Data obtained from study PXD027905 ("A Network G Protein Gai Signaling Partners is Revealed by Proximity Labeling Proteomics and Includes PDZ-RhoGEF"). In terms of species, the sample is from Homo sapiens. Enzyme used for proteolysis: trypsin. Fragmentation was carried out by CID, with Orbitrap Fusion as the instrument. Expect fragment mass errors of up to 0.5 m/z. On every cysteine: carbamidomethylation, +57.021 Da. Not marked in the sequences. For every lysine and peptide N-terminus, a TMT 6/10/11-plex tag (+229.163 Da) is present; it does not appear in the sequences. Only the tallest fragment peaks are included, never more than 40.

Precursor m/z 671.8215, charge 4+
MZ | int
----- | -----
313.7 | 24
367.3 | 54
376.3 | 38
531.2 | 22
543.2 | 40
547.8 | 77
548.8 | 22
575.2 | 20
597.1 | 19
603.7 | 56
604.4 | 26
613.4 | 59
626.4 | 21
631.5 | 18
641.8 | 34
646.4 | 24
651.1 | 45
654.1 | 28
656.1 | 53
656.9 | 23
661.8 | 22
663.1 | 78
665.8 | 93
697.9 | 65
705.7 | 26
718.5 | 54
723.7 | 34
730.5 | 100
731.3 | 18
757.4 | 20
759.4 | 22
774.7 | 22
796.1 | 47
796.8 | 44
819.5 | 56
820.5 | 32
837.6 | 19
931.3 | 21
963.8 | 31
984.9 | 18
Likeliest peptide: VVM(+15.99)ALGDYMGASCHACIGGTNVR [fairly high, 90%]
Modified residues: oxidation on M3
Calculated mass: 2683.2542 Da
Matched intensity: 20%
Cleavages seen: 7 of 22
Residues whose order the peaks leave open: V1-M3, G6-D7, G10-C16, I17-R23
Annotated peaks: y15³⁺ (531.2); b3 (575.2); b4 (646.4); y14²⁺ (730.5); b5 (759.4); y15²⁺ (796.1); b7 (931.3); y18²⁺ (963.8); b16²⁺ (984.9)